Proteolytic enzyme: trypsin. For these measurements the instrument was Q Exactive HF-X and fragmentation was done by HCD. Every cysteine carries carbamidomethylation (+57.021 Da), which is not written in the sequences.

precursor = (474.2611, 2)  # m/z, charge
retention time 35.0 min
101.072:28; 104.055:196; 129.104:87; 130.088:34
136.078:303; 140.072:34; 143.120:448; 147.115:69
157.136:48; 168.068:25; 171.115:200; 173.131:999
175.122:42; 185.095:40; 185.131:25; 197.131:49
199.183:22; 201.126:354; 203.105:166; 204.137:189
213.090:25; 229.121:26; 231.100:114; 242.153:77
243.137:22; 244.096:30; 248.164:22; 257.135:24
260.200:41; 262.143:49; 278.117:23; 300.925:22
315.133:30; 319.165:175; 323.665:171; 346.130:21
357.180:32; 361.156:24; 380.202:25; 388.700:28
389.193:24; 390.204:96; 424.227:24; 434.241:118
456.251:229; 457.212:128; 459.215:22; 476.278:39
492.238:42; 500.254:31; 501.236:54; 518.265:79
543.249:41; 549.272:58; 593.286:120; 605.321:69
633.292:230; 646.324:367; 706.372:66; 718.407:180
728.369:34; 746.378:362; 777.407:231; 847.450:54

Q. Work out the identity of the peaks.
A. 143.120 = a2 | 777.407 = y7 | 171.115 = b2 | 593.286 = y5 | 129.104 = y1-H2O | 242.153 = b3 | 147.115 = y1 | 706.372 = y6 | 262.143 = y2 | 492.238 = y4 | 130.088 = y1-NH3 | 380.202 = y7-H2O^2+

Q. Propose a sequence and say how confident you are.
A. GIALTTEDK
Match confidence: very high, 99%
Could also be: none in contention